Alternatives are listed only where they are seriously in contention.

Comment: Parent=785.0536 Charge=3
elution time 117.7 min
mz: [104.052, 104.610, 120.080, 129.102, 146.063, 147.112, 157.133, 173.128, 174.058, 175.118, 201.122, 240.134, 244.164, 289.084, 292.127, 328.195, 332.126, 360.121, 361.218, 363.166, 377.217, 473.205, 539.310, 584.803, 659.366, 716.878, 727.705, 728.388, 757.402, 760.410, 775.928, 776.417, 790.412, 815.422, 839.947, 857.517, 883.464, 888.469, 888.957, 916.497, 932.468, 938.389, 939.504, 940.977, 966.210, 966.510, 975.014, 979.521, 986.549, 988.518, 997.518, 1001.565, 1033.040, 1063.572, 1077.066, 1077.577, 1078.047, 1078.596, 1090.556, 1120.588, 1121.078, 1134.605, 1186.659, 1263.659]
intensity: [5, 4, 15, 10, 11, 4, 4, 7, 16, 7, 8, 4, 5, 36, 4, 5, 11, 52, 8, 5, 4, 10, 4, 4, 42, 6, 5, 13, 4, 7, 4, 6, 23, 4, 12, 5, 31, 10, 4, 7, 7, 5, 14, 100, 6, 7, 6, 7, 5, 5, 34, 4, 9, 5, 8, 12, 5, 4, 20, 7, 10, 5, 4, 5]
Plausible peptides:
* (ac)-MDAIDSVFDPLREFAKDSVR (confidence 99%)
PTMs: acetylation on the N-terminus
Precursor error: -1.3 ppm
Bond coverage: 11 of 19
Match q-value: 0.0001
Stretches of unproven order: P10-D17, S18-V19
Peaks accounted for:
104.05	M immonium
120.08	F immonium
146.06	a1+
174.06	b1+
175.12	y1+
289.08	b2+
332.13	a3+
360.12	b3+
361.22	y3+
473.21	b4+
659.37	y11++
716.88	y12++
790.41	y13++
839.95	y14++
883.46	y15++
932.47	y16-NH3++
940.98	y16++
988.52	y17-H2O++
997.52	y17++
1033.04	y18++
1090.56	y19++

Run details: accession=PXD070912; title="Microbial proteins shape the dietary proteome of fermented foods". Experimental condition: material: tempeh; extract: SDS lysate, S-Trap tryptic peptides. The peptides come from proteins digested with trypsin. Fragmentation was carried out by HCD, with Orbitrap Exploris 480 as the instrument.